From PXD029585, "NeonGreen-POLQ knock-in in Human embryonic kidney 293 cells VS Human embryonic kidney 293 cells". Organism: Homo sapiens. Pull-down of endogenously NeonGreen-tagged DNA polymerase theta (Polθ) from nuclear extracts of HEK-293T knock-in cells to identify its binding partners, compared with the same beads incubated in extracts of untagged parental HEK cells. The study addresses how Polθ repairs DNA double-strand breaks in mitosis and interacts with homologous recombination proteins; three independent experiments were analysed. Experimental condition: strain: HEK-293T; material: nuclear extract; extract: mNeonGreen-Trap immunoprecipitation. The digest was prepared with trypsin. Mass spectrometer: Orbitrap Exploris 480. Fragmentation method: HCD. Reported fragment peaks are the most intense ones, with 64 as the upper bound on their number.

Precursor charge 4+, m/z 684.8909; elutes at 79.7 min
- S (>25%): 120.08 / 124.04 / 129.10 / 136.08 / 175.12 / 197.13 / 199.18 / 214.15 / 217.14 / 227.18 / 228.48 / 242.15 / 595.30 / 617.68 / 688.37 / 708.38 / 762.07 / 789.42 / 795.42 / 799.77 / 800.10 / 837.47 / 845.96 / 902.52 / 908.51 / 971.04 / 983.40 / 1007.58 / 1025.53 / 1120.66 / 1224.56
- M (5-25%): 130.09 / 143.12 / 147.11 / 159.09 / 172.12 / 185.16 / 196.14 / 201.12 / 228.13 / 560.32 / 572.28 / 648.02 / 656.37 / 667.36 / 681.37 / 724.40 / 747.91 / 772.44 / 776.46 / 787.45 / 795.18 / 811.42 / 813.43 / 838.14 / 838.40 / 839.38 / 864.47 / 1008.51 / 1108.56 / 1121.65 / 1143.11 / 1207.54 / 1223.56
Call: LLILDEVHLLHEDRGPVLESIVAR
Assignment confidence: 90%
Not ruled out: none
Formula: C123H206N34O36 | Calculated mass: 2735.5334 Da | Intensity explained: 23% | Bond coverage: 9 of 23 | Protein match: Activating signal cointegrator 1 complex subunit 3 (ASCC3, Q8N3C0) | Position in protein: 607-630 | Taxon: Homo sapiens | Residues the ladder does not order: D5-V7, H11-E12, D13-A23
Peaks accounted for: y1 175.12; y12++ 656.37; y14++ 789.42; y15++ 845.96; y16++ 902.52; y17++ 971.04; y20+++ 762.07; y21+++ 799.77; y22+++ 837.47; b2 227.18; a2 199.18; y21+++ M+1 800.10